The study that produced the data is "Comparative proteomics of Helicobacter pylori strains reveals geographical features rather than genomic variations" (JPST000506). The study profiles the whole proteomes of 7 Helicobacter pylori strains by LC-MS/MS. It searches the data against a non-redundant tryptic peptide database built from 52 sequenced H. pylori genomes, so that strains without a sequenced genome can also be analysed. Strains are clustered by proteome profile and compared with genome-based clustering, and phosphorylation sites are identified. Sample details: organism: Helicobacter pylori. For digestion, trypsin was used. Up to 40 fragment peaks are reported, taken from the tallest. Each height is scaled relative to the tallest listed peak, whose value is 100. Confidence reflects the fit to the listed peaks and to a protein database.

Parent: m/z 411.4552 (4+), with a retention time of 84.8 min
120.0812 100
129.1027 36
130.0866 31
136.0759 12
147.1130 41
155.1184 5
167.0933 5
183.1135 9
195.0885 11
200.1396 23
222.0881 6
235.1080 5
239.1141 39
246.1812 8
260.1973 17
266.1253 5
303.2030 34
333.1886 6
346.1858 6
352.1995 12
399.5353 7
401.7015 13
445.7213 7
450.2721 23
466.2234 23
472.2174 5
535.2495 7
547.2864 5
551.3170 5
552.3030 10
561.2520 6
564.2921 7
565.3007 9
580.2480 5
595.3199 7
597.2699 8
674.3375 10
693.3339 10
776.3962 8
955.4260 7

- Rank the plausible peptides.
  THIGQHQEFDFGVK
Posterior probability: 99%

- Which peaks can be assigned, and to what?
  120.0812 imm. F
129.1027 y1-H2O
130.0866 y1-NH3
147.1130 y1
239.1141 b2
246.1812 y2
266.1253 int. QH
303.2030 y3
352.1995 b3
401.7015 b7 2+
450.2721 y4
466.2234 b8 2+
547.2864 y5-H2O
565.3007 y5
597.2699 b10 2+
674.3375 b6

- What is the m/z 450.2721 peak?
  m/z 450.2721 is labelled y4, which refers to the last 4 residues (FGVK), charge 1+.